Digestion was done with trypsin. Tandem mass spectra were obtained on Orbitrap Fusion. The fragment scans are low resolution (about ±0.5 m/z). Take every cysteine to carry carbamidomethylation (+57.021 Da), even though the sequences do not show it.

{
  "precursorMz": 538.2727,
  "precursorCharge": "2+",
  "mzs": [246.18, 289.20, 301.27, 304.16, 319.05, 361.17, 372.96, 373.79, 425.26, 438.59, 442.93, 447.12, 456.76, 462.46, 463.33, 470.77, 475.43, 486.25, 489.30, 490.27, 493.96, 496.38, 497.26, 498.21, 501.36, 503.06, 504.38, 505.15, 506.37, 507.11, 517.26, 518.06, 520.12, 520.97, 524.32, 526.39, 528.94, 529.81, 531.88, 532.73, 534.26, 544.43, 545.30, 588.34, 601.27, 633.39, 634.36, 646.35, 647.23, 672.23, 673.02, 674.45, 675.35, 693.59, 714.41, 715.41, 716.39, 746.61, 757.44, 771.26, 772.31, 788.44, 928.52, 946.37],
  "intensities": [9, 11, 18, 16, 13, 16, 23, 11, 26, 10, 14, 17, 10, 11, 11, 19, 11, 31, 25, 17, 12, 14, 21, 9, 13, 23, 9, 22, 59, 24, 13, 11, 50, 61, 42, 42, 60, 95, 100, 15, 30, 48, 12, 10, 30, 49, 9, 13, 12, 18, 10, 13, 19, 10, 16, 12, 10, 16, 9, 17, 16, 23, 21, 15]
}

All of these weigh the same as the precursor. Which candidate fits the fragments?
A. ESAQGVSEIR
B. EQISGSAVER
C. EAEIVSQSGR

The peptide is EAEIVSQSGR (C). Count of matched b and y ions: 3 for A, 4 for B and 10 for C.

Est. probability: 0.99
Fragment ions: 528.94 prec-H2O²⁺ | 633.39 y6 | 524.32 b5-H2O | 534.26 y5 | 425.26 b4-H2O | 447.12 y4 | 746.61 y7 | 946.37 y9 | 319.05 y3 | 757.44 b7 | 634.36 y6 13C